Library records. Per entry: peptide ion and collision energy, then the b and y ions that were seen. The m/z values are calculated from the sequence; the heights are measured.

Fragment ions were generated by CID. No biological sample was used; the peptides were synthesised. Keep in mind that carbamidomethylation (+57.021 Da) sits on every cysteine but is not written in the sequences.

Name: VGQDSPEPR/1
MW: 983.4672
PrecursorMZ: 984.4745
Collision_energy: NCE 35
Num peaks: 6
401.214 1 y3
498.267 7 y4
585.299 100 y5
700.326 2 y6
713.310 3 b7
828.385 1 y7

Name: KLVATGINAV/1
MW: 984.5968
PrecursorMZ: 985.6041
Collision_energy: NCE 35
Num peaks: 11
341.255 3 b3
412.292 11 b4
513.340 13 b5
570.361 7 b6
574.320 12 y6
645.357 12 y7
683.445 68 b7
744.425 6 y8
797.488 36 b8
857.509 5 y9
868.525 100 b9

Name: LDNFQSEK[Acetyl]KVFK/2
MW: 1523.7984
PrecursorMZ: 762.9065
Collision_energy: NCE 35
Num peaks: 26
294.181 17 y2
343.161 5 b3
393.250 9 y3
490.230 9 b4
502.738 3 b8++
518.295 4 y8++
521.345 7 y4
566.785 2 b9++
591.830 8 y9++
616.320 6 b10++
618.288 4 b5
648.851 100 y10++
689.854 5 b11++
691.450 16 y5
705.320 4 b6
706.364 18 y11++
820.493 11 y6
834.363 1 b7
907.525 40 y7
1004.468 7 b8
1035.583 21 y8
1132.563 8 b9
1182.652 9 y9
1231.632 38 b10
1296.695 2 y10
1378.700 20 b11

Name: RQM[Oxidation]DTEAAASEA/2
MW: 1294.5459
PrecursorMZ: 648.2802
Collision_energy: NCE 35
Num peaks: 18
219.098 9 y2
306.130 20 y3
377.167 23 y4
432.202 11 b3
448.204 17 y5
460.201 11 b8++
495.719 83 b9++
519.241 11 y6
539.235 31 b10++
547.229 17 b4
603.756 100 b11++
648.277 6 b5
777.320 20 b6
848.357 29 b7
864.358 3 y9
919.394 51 b8
990.431 97 b9
1077.463 20 b10

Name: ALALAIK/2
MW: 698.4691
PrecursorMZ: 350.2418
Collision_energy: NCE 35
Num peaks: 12
147.113 2 y1
185.128 35 b2
256.166 5 b3
260.197 2 y2
314.723 3 y6++
331.234 5 y3
369.250 4 b4
440.287 4 b5
444.318 7 y4
515.355 100 y5
553.371 2 b6
628.439 2 y6